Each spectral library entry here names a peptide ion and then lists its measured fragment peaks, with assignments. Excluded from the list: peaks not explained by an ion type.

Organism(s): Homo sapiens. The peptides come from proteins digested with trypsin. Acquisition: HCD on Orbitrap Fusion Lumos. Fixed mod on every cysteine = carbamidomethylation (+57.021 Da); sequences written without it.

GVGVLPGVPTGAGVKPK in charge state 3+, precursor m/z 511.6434
129.102 : 66 = a2+
155.082 : 21 = internal PG
157.097 : 17 = b2+
214.119 : 15 = b3+
226.155 : 7 = y2-H2O+
228.134 : 12 = internal AGV
244.166 : 12 = y2+
254.150 : 30 = internal PGV
270.182 : 10 = internal GVL
285.192 : 17 = a4+
313.187 : 14 = b4+
367.234 : 13 = internal GVLP
398.276 : 13 = a5+
426.272 : 7 = b5+
427.759 : 31 = y9++
483.256 : 7 = internal PTGAGV
523.324 : 8 = b6+
554.330 : 89 = y12++
610.872 : 37 = y13++
656.409 : 9 = y7+
688.917 : 13 = y15++
757.456 : 7 = y8+
836.498 : 7 = y9-H2O+
854.509 : 100 = y9+
1010.599 : 8 = y11+
1107.651 : 26 = y12+
Assignment confidence: 99%